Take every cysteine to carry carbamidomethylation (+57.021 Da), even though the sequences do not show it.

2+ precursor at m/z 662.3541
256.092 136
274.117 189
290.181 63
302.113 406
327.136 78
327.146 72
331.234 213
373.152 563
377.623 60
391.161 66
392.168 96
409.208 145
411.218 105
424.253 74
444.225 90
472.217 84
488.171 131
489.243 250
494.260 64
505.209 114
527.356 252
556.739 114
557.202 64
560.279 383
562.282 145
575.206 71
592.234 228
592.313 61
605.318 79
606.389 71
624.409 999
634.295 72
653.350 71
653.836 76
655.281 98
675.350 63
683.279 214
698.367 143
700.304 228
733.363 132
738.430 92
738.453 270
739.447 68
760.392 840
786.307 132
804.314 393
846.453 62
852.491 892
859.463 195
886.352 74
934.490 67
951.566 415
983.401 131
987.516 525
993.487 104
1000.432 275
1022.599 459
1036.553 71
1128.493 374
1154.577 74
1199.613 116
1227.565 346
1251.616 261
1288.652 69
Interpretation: DWAVNNPPVLAK
Reliability: confident, 99%
Molecular formula: C61H94N16O17
Precursor mass error: -3.5 ppm
Share of listed intensity explained: 43%
Bond coverage: 7 of 11
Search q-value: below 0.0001
Source protein: Catalase-peroxidase (katG, O31066)
Location: 491-502
Organism: Caulobacter vibrioides
Measured neutral mass: 1322.694 Da
Residues whose order the peaks leave open: D1-W2, P8-V9, L10-K12
Peak annotations: a2 (274.12); b2 (302.11); y3 (331.23); b3 (373.15); a4 (444.23); b4 (472.22); y5 (527.36); y6 (624.41); parent-H2O^2+ (653.35); parent-NH3^2+ (653.84); b6-NH3 (683.28); b6 (700.30); y7 (738.45); y8 (852.49); y9 (951.57); b9 (993.49); y10 (1022.60)
Probably co-isolated: NEFNSPDPVQVVTAEQGR (3+, m/z 662.99): b3 (391.16); y4 (489.24); y5 (560.28); b5 (592.23); y7 (760.39); b7 (804.31); y8 (859.46); y9 (987.52); b9 (1000.43); b10 (1128.49); b11 (1227.57)

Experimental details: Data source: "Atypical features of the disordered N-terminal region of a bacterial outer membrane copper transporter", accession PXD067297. The origin of the sample is Caulobacter vibrioides NA1000. Sample conditions: strain: NA1000; medium: PYE. The peptides result from digestion with trypsin. Spectra were acquired on timsTOF Pro.